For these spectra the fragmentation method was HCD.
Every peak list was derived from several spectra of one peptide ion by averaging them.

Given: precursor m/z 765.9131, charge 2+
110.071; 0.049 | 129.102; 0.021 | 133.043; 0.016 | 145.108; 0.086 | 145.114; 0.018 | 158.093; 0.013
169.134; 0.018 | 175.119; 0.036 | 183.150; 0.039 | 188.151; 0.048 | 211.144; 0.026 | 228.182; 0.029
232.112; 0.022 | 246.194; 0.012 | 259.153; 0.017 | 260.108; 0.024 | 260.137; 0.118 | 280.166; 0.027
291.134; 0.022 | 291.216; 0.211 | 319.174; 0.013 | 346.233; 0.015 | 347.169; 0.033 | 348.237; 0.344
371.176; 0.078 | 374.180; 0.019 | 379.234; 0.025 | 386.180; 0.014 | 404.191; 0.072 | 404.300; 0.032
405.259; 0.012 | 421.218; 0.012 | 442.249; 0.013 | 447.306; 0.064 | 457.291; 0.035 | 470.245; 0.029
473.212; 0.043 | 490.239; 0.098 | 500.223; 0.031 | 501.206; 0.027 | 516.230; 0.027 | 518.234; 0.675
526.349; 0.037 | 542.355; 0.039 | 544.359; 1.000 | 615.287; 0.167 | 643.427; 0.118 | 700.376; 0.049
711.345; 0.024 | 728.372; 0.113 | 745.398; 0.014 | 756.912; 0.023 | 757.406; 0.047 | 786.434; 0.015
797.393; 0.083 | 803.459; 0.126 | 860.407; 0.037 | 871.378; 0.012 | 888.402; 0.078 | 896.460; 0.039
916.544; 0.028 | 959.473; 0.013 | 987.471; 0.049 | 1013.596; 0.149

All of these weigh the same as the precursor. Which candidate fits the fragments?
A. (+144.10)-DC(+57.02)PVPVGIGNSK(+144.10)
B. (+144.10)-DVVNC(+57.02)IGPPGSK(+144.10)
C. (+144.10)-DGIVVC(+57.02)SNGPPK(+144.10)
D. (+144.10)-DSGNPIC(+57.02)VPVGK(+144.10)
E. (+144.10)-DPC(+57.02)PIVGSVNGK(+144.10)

It is D, (+144.10)-DSGNPIC(+57.02)VPVGK(+144.10).

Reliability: 0.99
Annotation:
y1+ 291.22
y2+ 348.24
y3+ 447.31
y4+ 544.36
y5+ 643.43
y6+ 803.46
y7+ 916.54
y8+ 1013.60
b1+ 260.14
b2+ 347.17
b3+ 404.19
b4+ 518.23
b5+ 615.29
b6+ 728.37
b7+ 888.40
b8+ 987.47
y4-H2O+ 526.35
y6-NH3+ 786.43
b3-H2O+ 386.18
b4-H2O+ 500.22
b4-NH3+ 501.21
b6-NH3+ 711.35
b7-NH3+ 871.38
a2+ 319.17
a4+ 490.24
a6+ 700.38
a7+ 860.41
a8+ 959.47
parent-H2O++ 756.91
parent-NH3++ 757.41
internal PI-CO 183.15
internal PI 211.14
internal C(+57.02)V-CO 232.11
internal C(+57.02)V 260.11
internal PIC(+57.02) 371.18
internal PIC(+57.02)V 470.25
immonium C(cam) 133.04
cleaved tag 145.11